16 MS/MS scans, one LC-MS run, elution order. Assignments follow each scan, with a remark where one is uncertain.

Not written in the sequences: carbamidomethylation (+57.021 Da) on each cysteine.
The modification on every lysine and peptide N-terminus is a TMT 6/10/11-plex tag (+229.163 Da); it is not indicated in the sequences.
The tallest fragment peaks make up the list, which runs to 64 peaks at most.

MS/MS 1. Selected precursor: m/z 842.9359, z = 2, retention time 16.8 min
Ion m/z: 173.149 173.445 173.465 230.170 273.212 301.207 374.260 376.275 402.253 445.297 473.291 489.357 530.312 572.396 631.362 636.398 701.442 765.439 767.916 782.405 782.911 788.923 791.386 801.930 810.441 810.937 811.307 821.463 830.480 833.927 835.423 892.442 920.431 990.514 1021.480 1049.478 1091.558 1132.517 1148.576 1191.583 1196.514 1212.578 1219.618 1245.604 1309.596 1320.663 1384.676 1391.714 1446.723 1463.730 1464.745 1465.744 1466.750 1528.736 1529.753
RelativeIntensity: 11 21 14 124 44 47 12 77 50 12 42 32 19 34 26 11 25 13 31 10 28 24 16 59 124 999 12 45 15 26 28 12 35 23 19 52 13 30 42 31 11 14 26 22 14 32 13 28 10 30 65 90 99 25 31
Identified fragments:
| m/z | ion |
|---|---|
| 230.170 | intact tag |
| 273.212 | a1+ |
| 301.207 | b1+ |
| 374.260 | a2+ |
| 376.275 | y1+ |
| 402.253 | b2+ |
| 445.297 | a3+ |
| 473.291 | b3+ |
| 489.357 | y2+ |
| 530.312 | b4+ |
| 572.396 | y3-CH4SO+ |
| 631.362 | b5+ |
| 636.398 | y3+ |
| 701.442 | y4-CH4SO+ |
| 765.439 | y4+ |
| 791.386 | b6+ |
| 810.937 | parent-CH4SO++ |
| 830.480 | y5-CH4SO+ |
| 833.927 | parent-H2O++ |
| 892.442 | a7+ |
| 920.431 | b7+ |
| 990.514 | y6-CH4SO+ |
| 1021.480 | a8+ |
| 1049.478 | b8+ |
| 1091.558 | y7-CH4SO+ |
| 1132.517 | b9-CH4SO+ |
| 1148.576 | y8-CH4SO+ |
| 1196.514 | b9+ |
| 1212.578 | y8+ |
| 1219.618 | y9-CH4SO+ |
| 1245.604 | b10-CH4SO+ |
| 1309.596 | b10+ |
| 1320.663 | y10-CH4SO+ |
| 1384.676 | y10+ |
Peptide call: ATAGTCEEM(+15.99)IK
Confidence: 50%
Other candidates: ATAGTCEEM(+15.99)LK (50%)
The I/L forms fit the peaks equally well.

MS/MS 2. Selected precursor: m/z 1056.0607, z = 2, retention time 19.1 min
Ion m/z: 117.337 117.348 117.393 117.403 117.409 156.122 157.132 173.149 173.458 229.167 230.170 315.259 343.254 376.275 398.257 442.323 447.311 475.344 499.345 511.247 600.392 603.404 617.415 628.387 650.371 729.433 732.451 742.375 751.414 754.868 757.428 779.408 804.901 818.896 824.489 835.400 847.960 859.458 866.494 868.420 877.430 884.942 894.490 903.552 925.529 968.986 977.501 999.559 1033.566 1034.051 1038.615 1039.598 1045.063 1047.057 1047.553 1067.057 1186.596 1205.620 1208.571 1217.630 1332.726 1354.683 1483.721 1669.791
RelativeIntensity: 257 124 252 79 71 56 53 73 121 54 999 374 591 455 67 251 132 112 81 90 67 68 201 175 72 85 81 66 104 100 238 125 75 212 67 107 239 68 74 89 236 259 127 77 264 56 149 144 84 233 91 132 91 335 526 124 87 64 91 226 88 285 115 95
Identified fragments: nothing assigned
Peptide call: not identified

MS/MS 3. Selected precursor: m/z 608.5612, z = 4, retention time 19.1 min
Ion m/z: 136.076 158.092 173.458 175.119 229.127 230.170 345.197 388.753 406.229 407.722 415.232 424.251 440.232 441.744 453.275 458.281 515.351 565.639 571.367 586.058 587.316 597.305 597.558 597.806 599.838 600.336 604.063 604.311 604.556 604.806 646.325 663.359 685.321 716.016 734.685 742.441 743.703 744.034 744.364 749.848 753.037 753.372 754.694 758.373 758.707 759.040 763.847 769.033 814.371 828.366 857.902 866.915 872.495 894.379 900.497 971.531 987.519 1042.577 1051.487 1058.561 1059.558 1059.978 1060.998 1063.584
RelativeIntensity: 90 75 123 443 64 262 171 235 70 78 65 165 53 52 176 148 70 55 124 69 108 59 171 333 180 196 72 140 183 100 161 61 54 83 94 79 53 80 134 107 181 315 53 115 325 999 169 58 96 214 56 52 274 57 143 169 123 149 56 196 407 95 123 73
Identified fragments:
| m/z | ion |
|---|---|
| 136.076 | immonium Y |
| 158.092 | y1-NH3+ |
| 175.119 | y1+ |
| 230.170 | intact tag |
| 388.753 | y4++ |
| 407.722 | b5++ |
| 424.251 | b2+ |
| 453.275 | y5++ |
| 515.351 | y2-NH3+ |
| 587.316 | b3+ |
| 604.063 | parent-H2O++++ |
| 604.311 | parent-NH3++++ |
| 753.037 | b16+++ |
| 753.372 | b16+++ isotope |
| 763.847 | b12++ |
| 828.366 | b13++ |
| 857.902 | y13-NH3++ |
Peptide call: GHYLNATAGTCEEMIKR plus a sodium ion in place of a proton (+21.982 Da), site not determined
Confidence: 20%
Other candidates: GHYLNATAGTCEEMLKR plus a sodium ion in place of a proton (+21.982 Da), site not determined (20%)
The I/L forms fit the peaks equally well.

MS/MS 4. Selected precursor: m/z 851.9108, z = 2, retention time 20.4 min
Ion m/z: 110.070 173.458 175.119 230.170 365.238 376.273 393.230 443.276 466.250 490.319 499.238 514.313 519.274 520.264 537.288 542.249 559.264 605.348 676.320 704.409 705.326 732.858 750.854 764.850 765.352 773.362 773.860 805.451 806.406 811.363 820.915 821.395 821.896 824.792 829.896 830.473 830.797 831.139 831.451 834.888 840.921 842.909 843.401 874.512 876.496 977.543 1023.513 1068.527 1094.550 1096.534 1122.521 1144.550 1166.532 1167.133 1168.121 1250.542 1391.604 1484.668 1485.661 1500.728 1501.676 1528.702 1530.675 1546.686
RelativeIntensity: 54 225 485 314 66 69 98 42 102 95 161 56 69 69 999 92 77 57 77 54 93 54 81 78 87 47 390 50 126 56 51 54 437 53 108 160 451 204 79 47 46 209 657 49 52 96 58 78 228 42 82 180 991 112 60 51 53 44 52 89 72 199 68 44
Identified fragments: nothing assigned
Peptide call: no confident match

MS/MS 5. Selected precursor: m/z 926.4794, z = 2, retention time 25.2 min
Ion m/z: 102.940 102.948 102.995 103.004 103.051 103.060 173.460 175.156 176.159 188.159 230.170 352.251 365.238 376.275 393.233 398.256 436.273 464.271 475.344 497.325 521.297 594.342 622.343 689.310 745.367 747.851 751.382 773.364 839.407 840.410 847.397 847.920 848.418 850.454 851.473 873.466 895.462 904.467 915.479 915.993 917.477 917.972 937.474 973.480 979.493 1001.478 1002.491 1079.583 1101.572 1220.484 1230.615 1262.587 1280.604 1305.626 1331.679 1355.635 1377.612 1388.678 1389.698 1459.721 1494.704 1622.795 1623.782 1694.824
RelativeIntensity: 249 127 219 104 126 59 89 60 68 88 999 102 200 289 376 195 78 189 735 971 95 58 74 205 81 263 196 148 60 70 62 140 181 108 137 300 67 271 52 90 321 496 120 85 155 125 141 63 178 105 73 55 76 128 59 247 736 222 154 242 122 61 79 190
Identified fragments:
| m/z | ion |
|---|---|
| 230.170 | intact tag |
| 365.238 | a1+ |
| 376.275 | y1+ |
| 393.233 | b1+ |
| 436.273 | a2+ |
| 464.271 | b2+ |
| 475.344 | y2+ |
| 521.297 | b3+ |
| 594.342 | y3-H2O+ |
| 622.343 | b4+ |
| 751.382 | b5+ |
| 850.454 | b6+ |
| 873.466 | y5+ |
| 917.477 | parent-H2O++ |
| 917.972 | parent-NH3++ |
| 979.493 | b7+ |
| 1002.491 | y6+ |
| 1101.572 | y7+ |
| 1230.615 | y8+ |
| 1331.679 | y9+ |
| 1377.612 | b10+ |
| 1388.678 | y10+ |
| 1459.721 | y11+ |
Peptide call: YAGTEVEFNDVK and a sodium ion in place of a proton (+21.982 Da), position not fixed by the fragments
Confidence: 90%
Organism: Arabidopsis thaliana

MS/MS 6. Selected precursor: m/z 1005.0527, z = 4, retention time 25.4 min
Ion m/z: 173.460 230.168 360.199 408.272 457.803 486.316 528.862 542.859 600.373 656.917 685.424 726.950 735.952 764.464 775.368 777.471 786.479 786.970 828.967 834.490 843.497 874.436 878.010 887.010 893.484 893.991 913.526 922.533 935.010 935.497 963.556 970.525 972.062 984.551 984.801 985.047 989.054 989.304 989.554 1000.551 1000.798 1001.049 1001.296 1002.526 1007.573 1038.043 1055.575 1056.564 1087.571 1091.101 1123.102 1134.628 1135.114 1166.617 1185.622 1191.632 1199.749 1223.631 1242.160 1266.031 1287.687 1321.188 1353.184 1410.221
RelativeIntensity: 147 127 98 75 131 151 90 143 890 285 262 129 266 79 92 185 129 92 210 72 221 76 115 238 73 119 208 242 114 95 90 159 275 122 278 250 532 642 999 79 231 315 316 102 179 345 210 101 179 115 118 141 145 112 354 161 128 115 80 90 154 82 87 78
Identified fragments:
| m/z | ion |
|---|---|
| 230.168 | intact tag |
| 360.199 | y3+ |
| 408.272 | b3++ |
| 457.803 | b4++ |
| 486.316 | b5++ |
| 542.859 | b6++ |
| 600.373 | b7++ |
| 656.917 | b8++ |
| 685.424 | b9++ |
| 726.950 | b10-H2O++ |
| 735.952 | b10++ |
| 775.368 | y7+ |
| 777.471 | b11-H2O++ |
| 786.479 | b11++ |
| 828.967 | y14++ |
| 834.490 | b12-H2O++ |
| 843.497 | b12++ |
| 874.436 | y8+ |
| 878.010 | b13-H2O++ |
| 887.010 | b13++ |
| 893.484 | y15++ |
| 893.991 | y15++ isotope |
| 913.526 | b14-H2O++ |
| 922.533 | b14++ |
| 963.556 | b15-NH3++ |
| 970.525 | y17-CH4SO++ |
| 972.062 | b15++ |
| 989.054 | parent-CH4SO++++ |
| 989.304 | parent-CH4SO++++ isotope |
| 989.554 | parent-CH4SO++++ 2nd isotope |
| 1000.551 | parent-H2O++++ |
| 1000.798 | parent-NH3++++ |
| 1001.049 | parent-NH3++++ isotope |
| 1001.296 | parent-NH3++++ 2nd isotope |
| 1002.526 | y17++ |
| 1007.573 | b16++ |
| 1038.043 | y18++ |
| 1055.575 | y19-CH4SO++ |
| 1087.571 | y19++ |
| 1091.101 | y20-CH4SO++ |
| 1123.102 | y20++ |
| 1166.617 | y21++ |
| 1185.622 | y11+ |
| 1191.632 | y22-CH4SO++ |
| 1199.749 | b7+ |
| 1223.631 | y22++ |
| 1321.188 | y25-CH4SO++ |
| 1353.184 | y25++ |
Peptide call: EKVVGIDLGTTNSAVAAM(+15.99)EGGKPTIVTNAEGQR
Confidence: 98%
Elemental formula: C163[13C]12H297N44[15N]3O57S
Monoisotopic mass: 4016.1821 Da

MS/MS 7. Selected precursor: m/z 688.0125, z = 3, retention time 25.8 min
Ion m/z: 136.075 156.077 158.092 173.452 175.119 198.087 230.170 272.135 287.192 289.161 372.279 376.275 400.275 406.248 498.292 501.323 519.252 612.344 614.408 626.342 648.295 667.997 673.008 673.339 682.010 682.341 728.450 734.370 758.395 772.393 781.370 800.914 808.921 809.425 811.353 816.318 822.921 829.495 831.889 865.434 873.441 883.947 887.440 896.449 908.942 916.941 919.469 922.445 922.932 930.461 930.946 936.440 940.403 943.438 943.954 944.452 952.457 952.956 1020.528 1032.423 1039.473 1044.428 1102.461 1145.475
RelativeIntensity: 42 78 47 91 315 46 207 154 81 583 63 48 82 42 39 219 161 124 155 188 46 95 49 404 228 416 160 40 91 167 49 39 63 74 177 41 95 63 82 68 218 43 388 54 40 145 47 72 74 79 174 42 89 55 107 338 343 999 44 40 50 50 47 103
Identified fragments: nothing assigned
Peptide call: no reliable match

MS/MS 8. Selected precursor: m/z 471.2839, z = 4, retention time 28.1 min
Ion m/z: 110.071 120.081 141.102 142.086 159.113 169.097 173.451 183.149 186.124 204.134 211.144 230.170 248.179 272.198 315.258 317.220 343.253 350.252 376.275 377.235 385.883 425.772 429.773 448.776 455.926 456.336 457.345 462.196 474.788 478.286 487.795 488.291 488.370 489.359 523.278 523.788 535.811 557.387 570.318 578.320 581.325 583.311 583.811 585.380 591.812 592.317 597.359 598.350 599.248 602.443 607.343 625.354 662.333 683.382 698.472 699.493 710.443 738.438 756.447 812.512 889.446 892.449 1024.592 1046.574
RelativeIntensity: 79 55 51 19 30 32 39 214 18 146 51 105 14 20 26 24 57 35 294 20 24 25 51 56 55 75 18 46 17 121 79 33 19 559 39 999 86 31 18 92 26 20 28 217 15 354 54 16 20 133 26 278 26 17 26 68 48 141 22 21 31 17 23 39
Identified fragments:
| m/z | ion |
|---|---|
| 110.071 | immonium H |
| 183.149 | PI-CO internal |
| 211.144 | PI internal |
| 230.170 | intact tag |
| 315.258 | a1+ |
| 343.253 | b1+ |
| 350.252 | y4++ |
| 376.275 | y1+ |
| 456.336 | b2+ |
| 462.196 | INPD(+21.98) internal |
| 489.359 | y2+ |
| 535.811 | y7++ |
| 557.387 | a3+ |
| 583.311 | b8-H2O++ |
| 583.811 | b8-H2O++ isotope |
| 585.380 | b3+ |
| 592.317 | b8++ |
| 602.443 | y3+ |
| 699.493 | y4+ |
| 812.512 | b5+ |
| 1046.574 | b7+ |
Peptide call: ILEINPDHPIIK and a sodium ion in place of a proton (+21.982 Da), position not fixed by the fragments
Confidence: 90%

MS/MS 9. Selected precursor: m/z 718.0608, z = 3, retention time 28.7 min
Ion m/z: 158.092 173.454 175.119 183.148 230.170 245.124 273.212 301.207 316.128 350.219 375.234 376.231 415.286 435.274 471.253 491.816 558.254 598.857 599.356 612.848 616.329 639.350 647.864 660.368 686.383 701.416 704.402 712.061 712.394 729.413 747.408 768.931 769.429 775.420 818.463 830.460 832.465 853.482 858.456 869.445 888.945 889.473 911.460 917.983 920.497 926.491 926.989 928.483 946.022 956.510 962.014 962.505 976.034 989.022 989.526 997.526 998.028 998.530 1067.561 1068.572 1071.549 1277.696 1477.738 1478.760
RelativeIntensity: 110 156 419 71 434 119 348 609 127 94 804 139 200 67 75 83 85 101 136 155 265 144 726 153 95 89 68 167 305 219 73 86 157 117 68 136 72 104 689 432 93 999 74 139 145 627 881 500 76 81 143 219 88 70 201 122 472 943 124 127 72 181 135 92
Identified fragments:
| m/z | ion |
|---|---|
| 158.092 | y1-NH3+ |
| 175.119 | y1+ |
| 230.170 | intact tag |
| 245.124 | y2-NH3+ |
| 273.212 | a1+ |
| 301.207 | b1+ |
| 316.128 | PW(+31.99) internal |
| 375.234 | y3+ |
| 558.254 | PW(+31.99)LE internal |
| 612.848 | b8++ |
| 616.329 | b3+ |
| 639.350 | y12-NH3++ |
| 647.864 | y12++ |
| 660.368 | y6+ |
| 701.416 | a4+ |
| 712.061 | parent-H2O+++ |
| 712.394 | y13++ |
| 729.413 | b4+ |
| 768.931 | y14++ |
| 769.429 | y14++ isotope |
| 775.420 | b12++ |
| 830.460 | a5+ |
| 858.456 | b5+ |
| 869.445 | y15-NH3++ |
| 889.473 | b14++ |
| 911.460 | y9-NH3+ |
| 917.983 | y16-NH3++ |
| 926.491 | y16++ |
| 926.989 | y16++ isotope |
| 928.483 | y9+ |
| 946.022 | b15++ |
| 989.526 | b16++ |
| 1067.561 | y10-NH3+ |
| 1068.572 | y10-NH3+ isotope |
| 1277.696 | y12-NH3+ |
Peptide call: APW(+31.99)LEPLRGPNGLDLSR
Confidence: 90%
Elemental formula: C93[13C]4H155N26[15N]O28
Monoisotopic mass: 2151.1639 Da
Organism: Arabidopsis thaliana

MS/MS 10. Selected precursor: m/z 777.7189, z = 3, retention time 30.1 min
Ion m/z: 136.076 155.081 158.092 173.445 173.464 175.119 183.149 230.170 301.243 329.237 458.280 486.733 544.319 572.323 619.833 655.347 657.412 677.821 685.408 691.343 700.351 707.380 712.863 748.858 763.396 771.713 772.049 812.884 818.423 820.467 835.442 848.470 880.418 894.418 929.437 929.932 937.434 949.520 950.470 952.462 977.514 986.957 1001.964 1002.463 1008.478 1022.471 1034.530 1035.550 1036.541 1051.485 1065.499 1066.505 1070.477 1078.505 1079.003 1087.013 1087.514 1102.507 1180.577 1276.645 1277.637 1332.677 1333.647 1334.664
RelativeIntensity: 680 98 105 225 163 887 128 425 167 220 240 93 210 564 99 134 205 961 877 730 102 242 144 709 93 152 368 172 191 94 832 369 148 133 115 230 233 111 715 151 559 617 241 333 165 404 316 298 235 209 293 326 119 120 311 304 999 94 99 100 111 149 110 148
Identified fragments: nothing assigned
Peptide call: no peptide assigned

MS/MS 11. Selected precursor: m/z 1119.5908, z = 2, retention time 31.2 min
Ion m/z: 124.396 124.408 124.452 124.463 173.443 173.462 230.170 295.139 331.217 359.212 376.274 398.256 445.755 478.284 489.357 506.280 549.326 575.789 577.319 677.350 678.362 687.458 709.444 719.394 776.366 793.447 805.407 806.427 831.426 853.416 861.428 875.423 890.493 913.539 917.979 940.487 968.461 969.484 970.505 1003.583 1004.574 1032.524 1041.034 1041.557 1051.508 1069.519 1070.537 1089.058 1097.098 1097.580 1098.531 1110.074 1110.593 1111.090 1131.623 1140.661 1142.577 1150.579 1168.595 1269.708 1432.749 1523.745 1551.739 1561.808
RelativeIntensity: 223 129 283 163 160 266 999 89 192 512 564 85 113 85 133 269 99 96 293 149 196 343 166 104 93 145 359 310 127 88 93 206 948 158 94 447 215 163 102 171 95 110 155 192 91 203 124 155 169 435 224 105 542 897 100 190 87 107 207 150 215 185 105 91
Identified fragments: nothing assigned
Peptide call: unidentified

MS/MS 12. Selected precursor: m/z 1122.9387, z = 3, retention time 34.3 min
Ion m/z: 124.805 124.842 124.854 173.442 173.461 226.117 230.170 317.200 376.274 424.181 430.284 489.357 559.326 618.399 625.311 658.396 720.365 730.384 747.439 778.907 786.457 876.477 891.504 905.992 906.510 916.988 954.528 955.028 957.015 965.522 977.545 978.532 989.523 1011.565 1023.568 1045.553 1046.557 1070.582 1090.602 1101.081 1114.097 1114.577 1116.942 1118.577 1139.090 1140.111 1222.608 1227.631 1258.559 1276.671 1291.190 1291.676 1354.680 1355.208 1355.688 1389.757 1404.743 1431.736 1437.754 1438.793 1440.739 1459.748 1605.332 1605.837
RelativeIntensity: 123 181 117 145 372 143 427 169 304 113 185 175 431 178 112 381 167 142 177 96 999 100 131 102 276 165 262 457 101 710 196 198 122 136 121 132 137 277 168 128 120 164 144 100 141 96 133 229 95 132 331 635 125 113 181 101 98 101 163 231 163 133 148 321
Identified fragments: nothing assigned
Peptide call: unknown

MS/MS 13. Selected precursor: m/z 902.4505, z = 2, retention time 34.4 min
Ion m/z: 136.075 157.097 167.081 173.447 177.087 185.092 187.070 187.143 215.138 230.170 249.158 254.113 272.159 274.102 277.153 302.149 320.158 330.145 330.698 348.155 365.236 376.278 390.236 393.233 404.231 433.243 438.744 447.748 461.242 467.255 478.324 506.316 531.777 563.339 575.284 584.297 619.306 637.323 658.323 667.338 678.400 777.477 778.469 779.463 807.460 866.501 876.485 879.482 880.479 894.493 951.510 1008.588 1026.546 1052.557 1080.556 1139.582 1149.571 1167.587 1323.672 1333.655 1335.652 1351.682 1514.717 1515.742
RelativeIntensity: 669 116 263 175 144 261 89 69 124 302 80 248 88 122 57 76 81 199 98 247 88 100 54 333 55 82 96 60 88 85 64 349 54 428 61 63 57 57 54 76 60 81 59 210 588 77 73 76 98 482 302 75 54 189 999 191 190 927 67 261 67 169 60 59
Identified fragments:
| m/z | ion |
|---|---|
| 136.075 | immonium Y |
| 157.097 | SP-CO internal |
| 167.081 | SP-H2O internal |
| 177.087 | y2+ |
| 185.092 | SP internal |
| 187.070 | GE internal |
| 187.143 | LT-CO internal |
| 215.138 | LT internal |
| 230.170 | intact tag |
| 249.158 | YL-CO internal |
| 272.159 | y3-H2O+ |
| 274.102 | SGE internal |
| 277.153 | YL internal |
| 302.149 | GPF internal |
| 330.145 | PSY-H2O internal |
| 348.155 | PSY internal |
| 365.236 | a1+ |
| 393.233 | b1+ |
| 461.242 | PSYL internal |
| 478.324 | a2+ |
| 506.316 | b2+ |
| 563.339 | b3+ |
| 619.306 | y6-H2O+ |
| 637.323 | y6+ |
| 779.463 | a5+ |
| 807.460 | b5+ |
| 866.501 | a6+ |
| 876.485 | b6-H2O+ |
| 894.493 | b6+ |
| 951.510 | b7+ |
| 1052.557 | a8+ |
| 1080.556 | b8+ |
| 1149.571 | b9-H2O+ |
| 1167.587 | b9+ |
| 1323.672 | a11+ |
| 1333.655 | b11-H2O+ |
| 1351.682 | b11+ |
Peptide call: YLGPFSGESPSYLTG
Confidence: 99%
Elemental formula: C81[13C]4H123N16[15N]O26
Monoisotopic mass: 1802.8930 Da

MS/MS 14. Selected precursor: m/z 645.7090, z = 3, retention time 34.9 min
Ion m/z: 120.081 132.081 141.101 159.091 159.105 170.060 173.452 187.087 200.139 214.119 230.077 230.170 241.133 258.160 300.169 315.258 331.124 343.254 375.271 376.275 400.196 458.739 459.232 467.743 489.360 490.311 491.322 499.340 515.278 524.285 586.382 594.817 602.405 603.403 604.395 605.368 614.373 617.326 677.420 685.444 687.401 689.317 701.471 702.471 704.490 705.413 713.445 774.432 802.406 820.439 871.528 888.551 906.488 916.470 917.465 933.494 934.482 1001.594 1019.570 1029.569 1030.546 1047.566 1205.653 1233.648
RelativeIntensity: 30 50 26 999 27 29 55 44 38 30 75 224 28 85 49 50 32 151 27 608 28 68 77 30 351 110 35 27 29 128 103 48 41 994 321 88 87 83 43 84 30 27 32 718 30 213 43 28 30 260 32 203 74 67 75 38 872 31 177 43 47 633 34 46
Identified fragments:
| m/z | ion |
|---|---|
| 120.081 | immonium F |
| 159.091 | immonium W |
| 214.119 | VN internal |
| 230.077 | N(+0.98)N internal |
| 230.170 | intact tag |
| 300.169 | LW internal |
| 315.258 | a1+ |
| 331.124 | NTN(+0.98) internal |
| 343.254 | b1+ |
| 376.275 | y1+ |
| 400.196 | WVN internal |
| 489.360 | y2+ |
| 603.403 | y3+ |
| 677.420 | a4+ |
| 685.444 | y4-NH3+ |
| 687.401 | b4-H2O+ |
| 702.471 | y4+ |
| 705.413 | b4+ |
| 820.439 | b5+ |
| 871.528 | y5-NH3+ |
| 888.551 | y5+ |
| 906.488 | a6+ |
| 916.470 | b6-H2O+ |
| 917.465 | b6-H2O+ isotope |
| 934.482 | b6+ |
| 1019.570 | a7+ |
| 1030.546 | b7-NH3+ |
| 1047.566 | b7+ |
| 1205.653 | a8+ |
| 1233.648 | b8+ |
Peptide call: IFNTN(+0.98)NLWVNLK
Confidence: 98%
Elemental formula: C85[13C]8H145N19[15N]2O23
Monoisotopic mass: 1934.1031 Da

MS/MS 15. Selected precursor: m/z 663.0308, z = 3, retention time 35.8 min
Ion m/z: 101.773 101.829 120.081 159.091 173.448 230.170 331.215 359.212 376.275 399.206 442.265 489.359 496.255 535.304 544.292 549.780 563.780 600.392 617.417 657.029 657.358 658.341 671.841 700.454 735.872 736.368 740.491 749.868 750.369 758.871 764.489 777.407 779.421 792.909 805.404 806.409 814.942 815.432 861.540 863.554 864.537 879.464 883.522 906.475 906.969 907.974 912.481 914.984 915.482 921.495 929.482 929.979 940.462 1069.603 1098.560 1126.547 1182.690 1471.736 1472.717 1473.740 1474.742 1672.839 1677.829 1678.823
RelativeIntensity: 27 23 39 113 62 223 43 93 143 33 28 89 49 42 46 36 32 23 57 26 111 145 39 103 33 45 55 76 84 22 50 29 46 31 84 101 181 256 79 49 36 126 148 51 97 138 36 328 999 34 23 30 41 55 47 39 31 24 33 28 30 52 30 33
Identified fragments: nothing assigned
Peptide call: no reliable match

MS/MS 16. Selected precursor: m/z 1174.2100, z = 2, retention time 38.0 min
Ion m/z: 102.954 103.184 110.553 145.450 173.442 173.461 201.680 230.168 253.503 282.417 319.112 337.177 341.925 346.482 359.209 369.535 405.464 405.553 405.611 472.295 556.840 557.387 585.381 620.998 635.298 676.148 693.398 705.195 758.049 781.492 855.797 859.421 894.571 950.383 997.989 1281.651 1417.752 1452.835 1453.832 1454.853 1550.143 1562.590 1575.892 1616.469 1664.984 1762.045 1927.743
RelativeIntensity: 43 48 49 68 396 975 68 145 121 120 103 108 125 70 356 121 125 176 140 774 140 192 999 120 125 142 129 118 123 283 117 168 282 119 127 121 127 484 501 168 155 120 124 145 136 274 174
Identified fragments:
| m/z | ion |
|---|---|
| 230.168 | intact tag |
| 359.209 | b1+ |
| 472.295 | b2+ |
| 557.387 | a3+ |
| 585.381 | b3+ |
| 781.492 | b5+ |
| 894.571 | b6+ |
| 1452.835 | y14+ |
| 1453.832 | y14+ isotope |
| 1664.984 | y16+ |
| 1762.045 | y17+ |
Peptide call: ELLPVLPGISATVLPEILSR isolated at M+1
Confidence: 75%

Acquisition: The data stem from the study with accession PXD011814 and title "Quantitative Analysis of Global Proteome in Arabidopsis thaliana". Taxonomy: Arabidopsis thaliana. The sample: material: seedling. Proteolytic enzyme: trypsin. Instrument: Q Exactive; fragmentation: HCD.